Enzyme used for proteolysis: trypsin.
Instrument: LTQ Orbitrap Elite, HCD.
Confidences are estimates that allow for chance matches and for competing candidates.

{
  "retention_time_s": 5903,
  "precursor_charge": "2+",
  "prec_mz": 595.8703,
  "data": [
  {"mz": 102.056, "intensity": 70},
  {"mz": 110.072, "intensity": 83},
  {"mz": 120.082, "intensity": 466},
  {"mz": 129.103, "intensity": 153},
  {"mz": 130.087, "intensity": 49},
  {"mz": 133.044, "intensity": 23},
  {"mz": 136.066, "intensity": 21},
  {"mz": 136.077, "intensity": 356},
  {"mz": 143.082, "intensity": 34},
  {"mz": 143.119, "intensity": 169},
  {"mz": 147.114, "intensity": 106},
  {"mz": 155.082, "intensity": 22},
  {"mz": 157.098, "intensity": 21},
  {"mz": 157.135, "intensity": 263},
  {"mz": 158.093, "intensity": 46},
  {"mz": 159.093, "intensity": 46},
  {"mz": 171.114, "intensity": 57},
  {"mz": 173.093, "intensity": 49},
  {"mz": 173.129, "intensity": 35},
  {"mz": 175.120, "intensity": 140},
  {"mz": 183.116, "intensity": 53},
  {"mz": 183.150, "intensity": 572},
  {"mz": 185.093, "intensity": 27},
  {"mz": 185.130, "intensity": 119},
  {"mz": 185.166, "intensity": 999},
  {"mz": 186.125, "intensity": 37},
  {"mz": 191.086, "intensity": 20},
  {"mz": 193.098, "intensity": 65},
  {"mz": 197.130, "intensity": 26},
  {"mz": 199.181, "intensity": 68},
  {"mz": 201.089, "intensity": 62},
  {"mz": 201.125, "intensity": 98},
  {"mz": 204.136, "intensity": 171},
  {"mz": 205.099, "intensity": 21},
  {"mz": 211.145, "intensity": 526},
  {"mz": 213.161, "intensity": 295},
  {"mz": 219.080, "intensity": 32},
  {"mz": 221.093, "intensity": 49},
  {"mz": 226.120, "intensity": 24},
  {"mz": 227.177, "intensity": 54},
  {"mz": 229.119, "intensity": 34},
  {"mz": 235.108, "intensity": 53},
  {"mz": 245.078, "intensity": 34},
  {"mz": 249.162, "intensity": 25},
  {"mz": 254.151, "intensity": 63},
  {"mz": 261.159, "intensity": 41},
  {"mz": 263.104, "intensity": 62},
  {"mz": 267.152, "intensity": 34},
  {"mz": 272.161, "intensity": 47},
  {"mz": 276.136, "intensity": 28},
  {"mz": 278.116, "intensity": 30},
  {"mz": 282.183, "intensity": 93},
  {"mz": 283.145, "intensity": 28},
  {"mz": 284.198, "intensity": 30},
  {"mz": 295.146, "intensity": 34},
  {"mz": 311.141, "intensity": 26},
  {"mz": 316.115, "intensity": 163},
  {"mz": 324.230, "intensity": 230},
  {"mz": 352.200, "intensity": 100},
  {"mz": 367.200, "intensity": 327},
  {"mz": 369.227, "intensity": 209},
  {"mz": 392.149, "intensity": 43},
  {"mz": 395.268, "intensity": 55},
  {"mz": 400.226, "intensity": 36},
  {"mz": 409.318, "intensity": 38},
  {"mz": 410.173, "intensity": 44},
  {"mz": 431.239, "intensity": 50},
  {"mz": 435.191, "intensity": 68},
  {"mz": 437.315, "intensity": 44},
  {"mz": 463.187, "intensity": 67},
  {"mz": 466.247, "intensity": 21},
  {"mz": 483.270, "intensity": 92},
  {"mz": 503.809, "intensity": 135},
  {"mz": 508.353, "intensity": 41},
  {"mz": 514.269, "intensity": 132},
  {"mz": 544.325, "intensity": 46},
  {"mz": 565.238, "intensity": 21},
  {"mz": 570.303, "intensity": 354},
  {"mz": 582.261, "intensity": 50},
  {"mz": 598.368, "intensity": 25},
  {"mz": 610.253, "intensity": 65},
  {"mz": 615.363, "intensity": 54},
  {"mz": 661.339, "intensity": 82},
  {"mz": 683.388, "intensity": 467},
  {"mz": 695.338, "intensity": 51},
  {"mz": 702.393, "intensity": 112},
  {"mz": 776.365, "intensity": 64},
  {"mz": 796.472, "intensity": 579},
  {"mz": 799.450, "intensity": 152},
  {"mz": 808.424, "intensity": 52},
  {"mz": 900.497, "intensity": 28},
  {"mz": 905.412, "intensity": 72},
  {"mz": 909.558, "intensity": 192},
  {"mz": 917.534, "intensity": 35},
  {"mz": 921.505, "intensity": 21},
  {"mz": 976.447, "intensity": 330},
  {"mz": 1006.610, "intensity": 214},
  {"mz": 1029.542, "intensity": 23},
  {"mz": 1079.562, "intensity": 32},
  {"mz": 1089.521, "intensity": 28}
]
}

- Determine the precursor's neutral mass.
  Multiplying (m/z − 1.00728) by 2 gives a neutral mass of 1189.726 Da.

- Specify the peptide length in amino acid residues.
  Length: 11 residues.

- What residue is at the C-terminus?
  Arginine, i.e. R.

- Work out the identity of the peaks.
  y1 +R: 175.120
y3 +PP: 369.227
y4 +N: 483.270
y5 +S: 570.303
y6 +L: 683.388
y7 +L: 796.472
y8 +L: 909.558
y9 +P: 1006.610
y9++: 503.809
b2 +AL: 185.130
b3 +P: 282.183
b4 +L: 395.268
b5 +L: 508.353
y1-NH3: 158.093
y3-NH3: 352.200
y4-NH3: 466.247
a2: 157.135
int(LPL): 324.230
int(LPLL): 437.315

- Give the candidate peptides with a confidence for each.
  ALPLLLSNPPR (0.99)
Probably mixed in: VIAEDFFYGK, charge 2, m/z 594.80; its peaks: y1 147.114, y2 204.136, b2 213.161, b3 284.198, y3 367.200, y4 514.269, y5 661.339, y6 776.365, y7 905.412, y8 976.447